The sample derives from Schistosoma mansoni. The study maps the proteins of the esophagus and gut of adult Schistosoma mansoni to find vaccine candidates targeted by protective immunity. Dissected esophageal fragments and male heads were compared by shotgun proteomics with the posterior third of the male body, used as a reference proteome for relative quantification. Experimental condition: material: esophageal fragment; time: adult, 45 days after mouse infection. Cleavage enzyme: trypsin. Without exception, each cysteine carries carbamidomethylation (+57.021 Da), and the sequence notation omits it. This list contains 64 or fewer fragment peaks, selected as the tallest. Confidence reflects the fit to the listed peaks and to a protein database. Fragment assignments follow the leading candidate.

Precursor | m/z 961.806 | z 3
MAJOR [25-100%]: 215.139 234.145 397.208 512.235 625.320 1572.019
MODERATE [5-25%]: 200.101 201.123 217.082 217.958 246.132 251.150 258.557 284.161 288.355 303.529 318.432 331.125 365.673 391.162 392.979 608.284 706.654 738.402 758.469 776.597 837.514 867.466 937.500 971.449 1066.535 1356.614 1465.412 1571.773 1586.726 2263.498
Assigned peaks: 234.145 is y2 +SK; 397.208 is y3 +Y; 512.235 is y4 +N[Deamidated]; 625.320 is y5 +L; 738.402 is y6 +I; 937.500 is y8 +AQ; 1066.535 is y9 +E; 1586.726 is y13; 215.139 is b2 +LT; 284.161 is b3-H2O; 200.101 is internal AQ; 217.082 is internal SE; 251.150 is internal LH; 331.125 is internal SEN; 391.162 is internal ENF
Leading candidate: LTSENFELLHINQDYEAQILN[Deamidated]YSK (90%)
Formula: C129H195N31O44; Calculated mass: 2882.3974 Da; Cleavages seen: 9 of 23; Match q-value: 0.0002